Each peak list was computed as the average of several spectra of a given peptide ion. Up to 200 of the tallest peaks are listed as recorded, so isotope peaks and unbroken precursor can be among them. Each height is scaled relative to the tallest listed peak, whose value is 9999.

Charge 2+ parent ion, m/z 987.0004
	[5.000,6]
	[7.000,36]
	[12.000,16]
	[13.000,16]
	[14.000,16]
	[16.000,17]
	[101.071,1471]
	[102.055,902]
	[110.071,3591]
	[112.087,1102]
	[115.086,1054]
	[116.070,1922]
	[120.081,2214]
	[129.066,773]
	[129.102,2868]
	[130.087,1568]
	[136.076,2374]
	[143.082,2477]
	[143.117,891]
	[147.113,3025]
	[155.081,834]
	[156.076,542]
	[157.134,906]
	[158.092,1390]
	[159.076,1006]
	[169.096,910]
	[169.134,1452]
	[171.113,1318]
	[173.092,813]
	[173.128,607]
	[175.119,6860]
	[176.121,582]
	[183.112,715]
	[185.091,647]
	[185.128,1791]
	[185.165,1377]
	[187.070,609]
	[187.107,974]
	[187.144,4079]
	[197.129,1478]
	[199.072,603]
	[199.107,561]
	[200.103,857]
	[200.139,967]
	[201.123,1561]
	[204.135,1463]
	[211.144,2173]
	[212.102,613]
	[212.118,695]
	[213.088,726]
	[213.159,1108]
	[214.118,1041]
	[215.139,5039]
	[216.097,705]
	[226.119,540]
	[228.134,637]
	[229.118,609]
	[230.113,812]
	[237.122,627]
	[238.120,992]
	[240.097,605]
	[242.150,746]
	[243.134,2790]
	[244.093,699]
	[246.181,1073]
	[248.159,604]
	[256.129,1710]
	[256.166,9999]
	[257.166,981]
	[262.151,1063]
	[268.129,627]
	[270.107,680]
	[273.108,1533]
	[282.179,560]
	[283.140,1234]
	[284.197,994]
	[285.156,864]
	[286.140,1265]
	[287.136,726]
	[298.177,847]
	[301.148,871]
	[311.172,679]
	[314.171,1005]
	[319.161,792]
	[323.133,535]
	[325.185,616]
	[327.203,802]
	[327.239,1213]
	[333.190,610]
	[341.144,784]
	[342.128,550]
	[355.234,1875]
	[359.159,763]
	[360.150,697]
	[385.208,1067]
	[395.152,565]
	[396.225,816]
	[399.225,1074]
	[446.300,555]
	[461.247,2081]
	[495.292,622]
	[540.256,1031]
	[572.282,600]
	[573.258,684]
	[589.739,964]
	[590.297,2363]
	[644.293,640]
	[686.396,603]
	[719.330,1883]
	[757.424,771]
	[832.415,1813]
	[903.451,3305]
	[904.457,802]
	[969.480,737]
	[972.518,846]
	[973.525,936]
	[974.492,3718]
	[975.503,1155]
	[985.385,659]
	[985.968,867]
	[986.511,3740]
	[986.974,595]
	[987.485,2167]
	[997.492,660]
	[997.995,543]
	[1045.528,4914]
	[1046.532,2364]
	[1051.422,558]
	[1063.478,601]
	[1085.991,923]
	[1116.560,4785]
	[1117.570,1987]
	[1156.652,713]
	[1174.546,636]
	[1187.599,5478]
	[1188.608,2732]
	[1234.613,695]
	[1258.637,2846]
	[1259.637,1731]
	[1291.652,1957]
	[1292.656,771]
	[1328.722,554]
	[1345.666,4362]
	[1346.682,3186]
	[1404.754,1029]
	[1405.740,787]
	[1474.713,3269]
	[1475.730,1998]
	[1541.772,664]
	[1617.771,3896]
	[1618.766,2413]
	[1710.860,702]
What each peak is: 175.119 y1 +R, 262.151 y2 +S, 333.190 y3 +A, 461.247 y4 +Q, 719.330 y6 +EE, 832.415 y7 +L, 903.451 y8 +A, 974.492 y9 +A, 1045.528 y10 +A, 1116.560 y11 +A, 1187.599 y12 +A, 1258.637 y13 +A, 1345.666 y14 +S, 1474.713 y15 +E, 159.076 b2 +AS, 158.092 y1-NH3, 572.282 y5-H2O, 573.258 y5-NH3, 212.102 SAA-H2O internal, 214.118 AAA internal, 230.113 SAA internal, 256.166 AAL internal, 285.156 AAAA internal, 287.136 QAS internal, 301.148 SAAA internal, 314.171 ALE internal, 327.203 AAAL internal, 359.159 ESAA internal, 385.208 AALE internal, 101.071 immonium Q, 102.055 immonium E, 112.087 immonium R-NH3, 176.121 y1 M+1, 257.166 AAL internal M+1, 904.457 y8 M+1, 975.503 y9 M+1, 1046.532 y10 M+1, 1117.570 y11 M+1, 1188.608 y12 M+1, 1259.637 y13 M+1, 1346.682 y14 M+1, 1475.730 y15 M+1
Match: ASLVQESAAAAAALEEQASR 99%
Molecular formula: C81H137N25O32
Calculated monoisotopic mass: 1971.9861 Da
Explained intensity: 42%
Source protein: Methyl-accepting chemotaxis protein II (tar, P07017)
Residues: 486-505
Organism: Escherichia coli
Residues whose order the peaks leave open: A1-S2, L3-Q5

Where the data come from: Sample organism: Escherichia coli. Acquired with HCD fragmentation.